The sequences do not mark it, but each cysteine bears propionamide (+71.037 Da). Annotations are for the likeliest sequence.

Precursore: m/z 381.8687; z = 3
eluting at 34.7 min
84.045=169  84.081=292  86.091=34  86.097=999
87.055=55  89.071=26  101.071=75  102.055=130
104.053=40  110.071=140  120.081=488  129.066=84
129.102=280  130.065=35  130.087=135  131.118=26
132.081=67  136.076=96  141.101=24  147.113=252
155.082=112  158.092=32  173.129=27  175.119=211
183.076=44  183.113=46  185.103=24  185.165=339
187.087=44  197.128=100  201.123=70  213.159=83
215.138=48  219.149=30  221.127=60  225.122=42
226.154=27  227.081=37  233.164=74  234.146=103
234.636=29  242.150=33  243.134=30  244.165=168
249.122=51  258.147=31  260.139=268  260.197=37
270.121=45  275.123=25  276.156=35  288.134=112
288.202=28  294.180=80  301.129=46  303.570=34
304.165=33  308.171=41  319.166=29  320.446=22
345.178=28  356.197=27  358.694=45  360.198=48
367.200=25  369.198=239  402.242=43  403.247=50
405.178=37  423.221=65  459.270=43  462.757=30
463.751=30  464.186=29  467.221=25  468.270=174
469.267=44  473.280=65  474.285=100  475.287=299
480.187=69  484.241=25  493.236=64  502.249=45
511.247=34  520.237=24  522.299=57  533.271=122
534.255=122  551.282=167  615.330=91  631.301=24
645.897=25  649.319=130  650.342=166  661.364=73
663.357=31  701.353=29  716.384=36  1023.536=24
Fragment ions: [(84.045, "immonium E-H2O"), (101.071, "a1"), (102.055, "immonium E"), (110.071, "immonium H"), (120.081, "immonium F"), (158.092, "y1-NH3"), (175.119, "y1"), (183.076, "b2-NH3"), (185.103, "y3(2+)"), (234.636, "y4(2+)"), (308.171, "y5(2+)"), (358.694, "y6(2+)"), (369.198, "y3"), (463.751, "y8-H2O(2+)"), (468.270, "y4"), (511.247, "b5-H2O"), (615.330, "y5"), (716.384, "y6")]
Candidate sequences:
1) QAEVTFVGHR | 0.99
PTMs: none
Monoisotopic mass: 1142.5833 Da
Matched intensity: 23%
Backbone bonds with an ion: 5 of 9
Protein: Nidogen-1 (NID1, A6QNS6)
Residues: 516-525
Protein's organism: Bos taurus
Stretches of unproven order: Q1-V4, G8-H9

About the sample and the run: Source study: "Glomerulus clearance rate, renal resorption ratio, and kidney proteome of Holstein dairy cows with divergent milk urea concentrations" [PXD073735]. Derived from Bos taurus. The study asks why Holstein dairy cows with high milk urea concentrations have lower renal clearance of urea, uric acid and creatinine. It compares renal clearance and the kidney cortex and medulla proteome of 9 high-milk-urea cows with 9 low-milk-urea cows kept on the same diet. Conditions of this sample: strain: German Holstein; material: kidney cortex and medulla; medium: total mixed ration, 15% crude protein. The proteins were cleaved with trypsin. Measured on Q Exactive HF.